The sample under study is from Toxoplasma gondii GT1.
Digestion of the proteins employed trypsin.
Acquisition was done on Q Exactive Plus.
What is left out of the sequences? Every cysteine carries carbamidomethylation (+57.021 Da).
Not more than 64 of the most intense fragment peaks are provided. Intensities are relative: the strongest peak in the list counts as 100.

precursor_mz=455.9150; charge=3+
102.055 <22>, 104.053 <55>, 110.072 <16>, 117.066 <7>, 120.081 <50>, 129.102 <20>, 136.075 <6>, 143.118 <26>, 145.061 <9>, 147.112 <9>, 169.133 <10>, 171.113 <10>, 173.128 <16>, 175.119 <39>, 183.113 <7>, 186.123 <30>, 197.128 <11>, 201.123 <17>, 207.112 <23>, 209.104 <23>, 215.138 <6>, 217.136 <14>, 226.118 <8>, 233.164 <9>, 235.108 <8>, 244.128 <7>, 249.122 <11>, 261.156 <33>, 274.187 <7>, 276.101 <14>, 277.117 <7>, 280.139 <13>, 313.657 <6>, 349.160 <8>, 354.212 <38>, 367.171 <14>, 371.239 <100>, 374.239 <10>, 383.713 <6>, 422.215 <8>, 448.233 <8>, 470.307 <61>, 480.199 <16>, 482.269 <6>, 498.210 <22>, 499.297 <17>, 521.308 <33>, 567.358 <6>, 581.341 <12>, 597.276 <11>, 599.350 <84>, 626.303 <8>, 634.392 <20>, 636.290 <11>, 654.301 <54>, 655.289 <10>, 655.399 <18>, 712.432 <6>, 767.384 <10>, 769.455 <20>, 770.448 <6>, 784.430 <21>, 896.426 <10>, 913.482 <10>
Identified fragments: 175.119 (y(1)) | 274.187 (y(2)) | 371.239 (y(3)) | 186.123 (y(3)++) | 470.307 (y(4)) | 599.350 (y(5)) | 712.432 (y(6)) | 769.455 (y(7)) | 209.104 (b(2)) | 280.139 (b(3)) | 367.171 (b(4)) | 498.210 (b(5)) | 597.276 (b(6)) | 654.301 (b(7)) | 767.384 (b(8)) | 896.426 (b(9)) | 354.212 (y(3)-NH3) | 581.341 (y(5)-H2O) | 349.160 (b(4)-H2O) | 480.199 (b(5)-H2O) | 636.290 (b(7)-H2O) | 626.303 (a(7)) | 143.118 (int(GI-CO)) | 169.133 (int(VP-CO)) | 171.113 (int(GI)) | 197.128 (int(VP)) | 102.055 (E immonium) | 104.053 (M immonium) | 110.072 (H immonium)
Candidate sequences: {"AHASMVGIEVPVR": "99%"}
Calculated mass: 1364.7235 Da
Mass error: -0.2 ppm
Intensity explained: 62%
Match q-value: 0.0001
Precursor neutral mass: 1364.723 Da
Order not shown by the fragments: A1-H2